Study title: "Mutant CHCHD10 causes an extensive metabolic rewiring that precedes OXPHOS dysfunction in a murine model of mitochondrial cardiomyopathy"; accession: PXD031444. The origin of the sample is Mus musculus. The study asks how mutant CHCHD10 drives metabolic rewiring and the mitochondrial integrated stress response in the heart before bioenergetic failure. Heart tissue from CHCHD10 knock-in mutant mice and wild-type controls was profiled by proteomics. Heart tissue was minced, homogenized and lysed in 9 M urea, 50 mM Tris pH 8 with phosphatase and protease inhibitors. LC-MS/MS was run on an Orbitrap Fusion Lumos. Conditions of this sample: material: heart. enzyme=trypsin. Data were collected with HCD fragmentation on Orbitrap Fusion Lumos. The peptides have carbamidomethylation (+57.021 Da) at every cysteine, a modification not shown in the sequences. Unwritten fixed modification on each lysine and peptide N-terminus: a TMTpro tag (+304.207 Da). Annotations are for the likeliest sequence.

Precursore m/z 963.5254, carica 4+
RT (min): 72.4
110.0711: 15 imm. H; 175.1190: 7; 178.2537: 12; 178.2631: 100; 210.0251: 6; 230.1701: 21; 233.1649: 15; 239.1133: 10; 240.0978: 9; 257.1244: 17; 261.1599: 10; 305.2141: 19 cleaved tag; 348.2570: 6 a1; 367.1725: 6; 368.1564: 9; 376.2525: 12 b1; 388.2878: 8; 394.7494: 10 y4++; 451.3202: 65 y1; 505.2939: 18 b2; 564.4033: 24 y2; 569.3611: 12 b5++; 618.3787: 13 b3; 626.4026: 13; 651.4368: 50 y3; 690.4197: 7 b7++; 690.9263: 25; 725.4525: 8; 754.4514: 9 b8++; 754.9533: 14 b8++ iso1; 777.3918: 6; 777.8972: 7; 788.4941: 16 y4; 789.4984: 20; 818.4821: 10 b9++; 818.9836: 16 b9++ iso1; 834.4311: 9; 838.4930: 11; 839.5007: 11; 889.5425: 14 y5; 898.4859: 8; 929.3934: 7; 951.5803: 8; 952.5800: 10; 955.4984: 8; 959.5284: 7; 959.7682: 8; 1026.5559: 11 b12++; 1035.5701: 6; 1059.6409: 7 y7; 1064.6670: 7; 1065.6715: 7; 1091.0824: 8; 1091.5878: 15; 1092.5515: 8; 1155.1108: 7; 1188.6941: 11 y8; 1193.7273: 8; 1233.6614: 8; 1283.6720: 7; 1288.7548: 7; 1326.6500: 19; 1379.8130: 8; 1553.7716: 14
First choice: AEISKLEQQCQQQQQQVEGLTHSLK
Certainty: 99%
Mods: only the fixed ones
Intensity explained: 41%
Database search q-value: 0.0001
Source protein: Nuclear mitotic apparatus protein 1 (Numa1, E9Q7G0)
Taxon: Mus musculus
Precursor neutral mass: 3850.072 Da